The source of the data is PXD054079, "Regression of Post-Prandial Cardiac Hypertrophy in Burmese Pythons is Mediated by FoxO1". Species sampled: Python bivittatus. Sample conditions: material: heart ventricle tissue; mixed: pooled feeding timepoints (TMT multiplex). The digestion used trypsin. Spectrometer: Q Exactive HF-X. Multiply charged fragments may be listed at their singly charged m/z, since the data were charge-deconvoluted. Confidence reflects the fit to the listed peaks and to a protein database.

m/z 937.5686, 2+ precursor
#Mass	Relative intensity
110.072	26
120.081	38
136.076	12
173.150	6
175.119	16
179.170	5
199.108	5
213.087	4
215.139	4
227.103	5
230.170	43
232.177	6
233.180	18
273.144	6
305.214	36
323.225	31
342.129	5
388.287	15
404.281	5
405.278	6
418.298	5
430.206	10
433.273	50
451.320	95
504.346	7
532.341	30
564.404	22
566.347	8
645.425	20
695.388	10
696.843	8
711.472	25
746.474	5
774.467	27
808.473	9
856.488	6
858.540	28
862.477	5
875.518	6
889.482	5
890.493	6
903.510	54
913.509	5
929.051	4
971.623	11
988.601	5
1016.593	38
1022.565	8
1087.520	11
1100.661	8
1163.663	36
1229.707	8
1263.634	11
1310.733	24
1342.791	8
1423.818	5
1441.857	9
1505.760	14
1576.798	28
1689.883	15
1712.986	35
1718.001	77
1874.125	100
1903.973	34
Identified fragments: [(120.081, "imm F"), (305.214, "tag ion"), (405.278, "a1"), (433.273, "b1"), (451.320, "y1"), (504.346, "a2"), (532.341, "b2"), (564.404, "y2"), (645.425, "b3"), (711.472, "y3"), (746.474, "a4"), (774.467, "b4"), (858.540, "y4"), (875.518, "a5"), (903.510, "b5"), (929.051, "precursor-NH3++"), (971.623, "y5"), (988.601, "a6"), (1016.593, "b6"), (1100.661, "y6"), (1163.663, "b7"), (1229.707, "y7"), (1310.733, "b8"), (1342.791, "y8"), (1423.818, "b9"), (1441.857, "y9"), (1874.125, "precursor")]
Call: (tmtpro)-QVLEEIFFLK(tmtpro)
Estimated probability: 99%
PTMs: a TMTpro tag on the N-terminus and a TMTpro tag on K10
Elemental formula: C78[13C]14H146N14[15N]4O22
Bond coverage: 9 of 9
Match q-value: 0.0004
Organism: Python bivittatus